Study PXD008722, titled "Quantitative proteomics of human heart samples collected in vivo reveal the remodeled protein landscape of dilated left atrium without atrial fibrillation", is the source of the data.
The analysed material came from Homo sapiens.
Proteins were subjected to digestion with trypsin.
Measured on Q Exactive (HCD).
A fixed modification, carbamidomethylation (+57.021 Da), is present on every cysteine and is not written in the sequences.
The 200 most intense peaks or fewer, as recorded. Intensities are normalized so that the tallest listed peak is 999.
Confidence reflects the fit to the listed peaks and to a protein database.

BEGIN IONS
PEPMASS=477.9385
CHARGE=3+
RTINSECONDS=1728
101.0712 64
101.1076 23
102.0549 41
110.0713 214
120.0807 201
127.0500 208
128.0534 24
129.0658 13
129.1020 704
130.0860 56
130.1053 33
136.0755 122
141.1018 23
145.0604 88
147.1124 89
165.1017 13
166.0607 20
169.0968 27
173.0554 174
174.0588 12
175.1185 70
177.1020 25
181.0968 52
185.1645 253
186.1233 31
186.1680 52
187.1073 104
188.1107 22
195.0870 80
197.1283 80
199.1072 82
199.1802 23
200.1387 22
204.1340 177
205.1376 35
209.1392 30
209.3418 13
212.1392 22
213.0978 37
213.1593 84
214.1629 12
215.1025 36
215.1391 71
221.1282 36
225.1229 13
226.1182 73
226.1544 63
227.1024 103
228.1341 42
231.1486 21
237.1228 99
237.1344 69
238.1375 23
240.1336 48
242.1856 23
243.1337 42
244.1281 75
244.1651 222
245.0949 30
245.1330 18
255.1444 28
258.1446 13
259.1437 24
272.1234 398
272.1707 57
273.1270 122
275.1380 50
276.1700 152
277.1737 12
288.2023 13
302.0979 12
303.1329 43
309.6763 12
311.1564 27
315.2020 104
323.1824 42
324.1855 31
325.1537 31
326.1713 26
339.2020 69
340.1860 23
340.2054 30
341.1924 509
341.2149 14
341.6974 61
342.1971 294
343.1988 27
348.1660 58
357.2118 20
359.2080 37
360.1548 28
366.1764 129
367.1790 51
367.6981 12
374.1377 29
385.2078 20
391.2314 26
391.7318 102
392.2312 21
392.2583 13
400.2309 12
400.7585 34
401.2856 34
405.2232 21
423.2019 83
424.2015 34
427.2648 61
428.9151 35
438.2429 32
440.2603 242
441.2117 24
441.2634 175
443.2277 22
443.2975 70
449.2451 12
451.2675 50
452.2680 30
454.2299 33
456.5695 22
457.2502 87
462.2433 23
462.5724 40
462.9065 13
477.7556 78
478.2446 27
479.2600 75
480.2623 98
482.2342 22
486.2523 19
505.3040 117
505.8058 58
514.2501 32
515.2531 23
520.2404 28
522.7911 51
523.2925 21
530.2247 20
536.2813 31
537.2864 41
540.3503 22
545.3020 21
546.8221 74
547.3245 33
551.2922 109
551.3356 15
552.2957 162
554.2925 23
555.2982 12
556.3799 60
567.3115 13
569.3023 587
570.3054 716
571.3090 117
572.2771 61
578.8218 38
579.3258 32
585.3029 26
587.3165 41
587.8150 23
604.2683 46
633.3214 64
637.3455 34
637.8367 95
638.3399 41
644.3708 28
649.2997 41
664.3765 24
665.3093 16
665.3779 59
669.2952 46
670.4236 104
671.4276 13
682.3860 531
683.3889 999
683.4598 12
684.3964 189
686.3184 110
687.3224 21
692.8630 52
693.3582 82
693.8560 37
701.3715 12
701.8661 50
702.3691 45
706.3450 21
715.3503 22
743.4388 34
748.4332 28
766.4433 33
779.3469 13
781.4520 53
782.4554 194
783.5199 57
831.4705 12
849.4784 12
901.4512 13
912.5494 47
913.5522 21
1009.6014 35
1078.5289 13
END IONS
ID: FKM(+15.99)PEINIKAPK
Confidence: very strong
Mods: oxidation on M3
Formula: C66H110N16O17S
Share of listed intensity explained: 23%
Bond coverage: 11 of 11
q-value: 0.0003
Species: Homo sapiens
Neutral mass: 1430.794 Da
Residues whose order the peaks leave open: none
Assigned peaks: K immonium 101.1076; E immonium 102.0549; F immonium 120.0807; y1-H2O 129.1020; y1-NH3 130.0860; y1-H2O isotope 130.1053; y1 147.1124; y2-H2O 226.1544; y2 244.1651; b2-NH3 259.1437; b2 276.1700; b2 isotope 277.1737; y3 315.2020; b5²⁺ 325.1537; b3-CH4SO 359.2080; y7²⁺ 392.2583; b3 423.2019; b3 isotope 424.2015; y11³⁺ 428.9151; y4 443.2975; b8-H2O²⁺ 486.2523; y9²⁺ 505.3040; y9²⁺ isotope 505.8058; y10-CH4SO²⁺ 546.8221; y10-CH4SO²⁺ isotope 547.3245; y5 556.3799; y10-NH3²⁺ 570.3054; y10²⁺ 578.8218; y10²⁺ isotope 579.3258; b5-CH4SO 585.3029; b5 649.2997; y6 670.4236; y6 isotope 671.4276; y8 912.5494; y8 isotope 913.5522; y9 1009.6014